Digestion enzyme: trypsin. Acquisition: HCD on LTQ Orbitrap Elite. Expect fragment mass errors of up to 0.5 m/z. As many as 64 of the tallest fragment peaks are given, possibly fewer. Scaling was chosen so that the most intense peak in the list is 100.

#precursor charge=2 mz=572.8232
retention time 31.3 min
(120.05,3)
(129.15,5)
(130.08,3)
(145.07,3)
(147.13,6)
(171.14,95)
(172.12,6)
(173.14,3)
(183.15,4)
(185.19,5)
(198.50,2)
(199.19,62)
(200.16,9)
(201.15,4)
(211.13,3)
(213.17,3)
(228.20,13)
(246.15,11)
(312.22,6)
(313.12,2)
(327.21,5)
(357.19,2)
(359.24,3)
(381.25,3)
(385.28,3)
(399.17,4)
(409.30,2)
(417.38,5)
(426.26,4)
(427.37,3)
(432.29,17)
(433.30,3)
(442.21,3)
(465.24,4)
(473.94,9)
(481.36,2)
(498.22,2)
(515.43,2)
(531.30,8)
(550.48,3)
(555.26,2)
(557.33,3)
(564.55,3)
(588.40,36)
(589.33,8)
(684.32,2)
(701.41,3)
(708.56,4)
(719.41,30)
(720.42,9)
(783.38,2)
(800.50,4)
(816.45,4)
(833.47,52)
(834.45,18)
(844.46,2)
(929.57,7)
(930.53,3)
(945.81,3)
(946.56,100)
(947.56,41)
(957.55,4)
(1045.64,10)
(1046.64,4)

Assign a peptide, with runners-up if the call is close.
VVLNMGVGEVK 99%

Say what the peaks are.
147.13 y1, 246.15 y2, 432.29 y4, 531.30 y5, 588.40 y6, 719.41 y7, 833.47 y8, 946.56 y9, 473.94 y9^2+, 1045.64 y10, 199.19 b2, 312.22 b3, 426.26 b4, 557.33 b5, 129.15 y1-H2O, 228.20 y2-H2O, 701.41 y7-H2O, 816.45 y8-NH3, 929.57 y9-NH3, 409.30 b4-NH3, 171.14 a2, 433.30 y4 M+1, 589.33 y6 M+1, 720.42 y7 M+1, 834.45 y8 M+1, 930.53 y9-NH3 M+1, 947.56 y9 M+1, 1046.64 y10 M+1

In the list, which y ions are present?
y1, y2, y4, y5, y6, y7, y8, y9 and y10.

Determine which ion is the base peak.
m/z 946.56 is due to y9, that is, the last 9 residues (LNMGVGEVK), charge 1+.

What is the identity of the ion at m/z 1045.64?
The ion observed at m/z 1045.64 is y10. It represents the last 10 residues (VLNMGVGEVK), charge 1+.